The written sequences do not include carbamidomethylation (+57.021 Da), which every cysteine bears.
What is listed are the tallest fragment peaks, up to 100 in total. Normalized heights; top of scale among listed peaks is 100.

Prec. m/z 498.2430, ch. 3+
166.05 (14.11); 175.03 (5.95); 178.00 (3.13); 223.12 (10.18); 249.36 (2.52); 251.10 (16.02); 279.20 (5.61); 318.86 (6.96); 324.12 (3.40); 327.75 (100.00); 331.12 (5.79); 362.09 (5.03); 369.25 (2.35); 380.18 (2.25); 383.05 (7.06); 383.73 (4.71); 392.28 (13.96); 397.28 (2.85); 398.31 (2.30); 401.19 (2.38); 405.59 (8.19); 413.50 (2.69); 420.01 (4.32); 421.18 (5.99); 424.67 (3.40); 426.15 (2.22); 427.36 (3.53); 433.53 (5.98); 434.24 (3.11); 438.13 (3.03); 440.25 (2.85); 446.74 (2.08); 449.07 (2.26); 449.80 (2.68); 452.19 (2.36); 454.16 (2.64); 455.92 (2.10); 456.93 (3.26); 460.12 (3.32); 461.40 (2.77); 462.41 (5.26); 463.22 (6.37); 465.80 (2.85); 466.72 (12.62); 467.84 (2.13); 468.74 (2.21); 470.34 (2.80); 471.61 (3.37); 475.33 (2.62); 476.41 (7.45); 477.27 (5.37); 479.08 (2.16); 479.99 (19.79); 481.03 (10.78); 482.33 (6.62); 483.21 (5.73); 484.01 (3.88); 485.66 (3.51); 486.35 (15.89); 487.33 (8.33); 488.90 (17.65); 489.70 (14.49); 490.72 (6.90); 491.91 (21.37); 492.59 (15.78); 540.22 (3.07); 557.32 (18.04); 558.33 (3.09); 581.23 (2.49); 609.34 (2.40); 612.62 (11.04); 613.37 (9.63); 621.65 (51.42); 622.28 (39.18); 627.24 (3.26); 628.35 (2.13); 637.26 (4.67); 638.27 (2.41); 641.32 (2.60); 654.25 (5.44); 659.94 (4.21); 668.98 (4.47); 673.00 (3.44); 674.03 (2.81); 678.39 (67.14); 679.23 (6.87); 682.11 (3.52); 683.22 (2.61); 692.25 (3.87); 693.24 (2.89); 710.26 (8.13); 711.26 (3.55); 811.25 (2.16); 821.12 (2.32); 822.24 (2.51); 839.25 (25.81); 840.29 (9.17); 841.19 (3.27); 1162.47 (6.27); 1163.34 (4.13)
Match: HLENSEEPPERR
How sure: 0.99
Modifications: none | Formula: C61H97N21O23 | Calculated monoisotopic mass: 1491.7066 Da | Bonds covered: 9 of 11 | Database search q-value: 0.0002 | Observed mass: 1491.707 Da
Ion assignments:
y2++	166.05
y1	175.03
a2	223.12
b2	251.10
y5++	327.75
y2	331.12
b3	380.18
y6++	392.28
precursor-H2O+++	492.59
y4	557.32
y4 isotope	558.33
b5	581.23
y10++	621.65
y5	654.25
y11++	678.39
b6	710.26
b6 isotope	711.26
b7	839.25
b7 isotope	840.29
b10	1162.47
b10 isotope	1163.34

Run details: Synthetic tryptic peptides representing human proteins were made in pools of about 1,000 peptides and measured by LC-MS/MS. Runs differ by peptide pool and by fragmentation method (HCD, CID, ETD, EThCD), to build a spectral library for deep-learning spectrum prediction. Sample conditions: run type: standard; material: synthetic tryptic peptide pool. Data were collected with CID fragmentation on Orbitrap Fusion ETD. Expect fragment mass errors of up to 0.5 m/z. Material: synthetic peptides.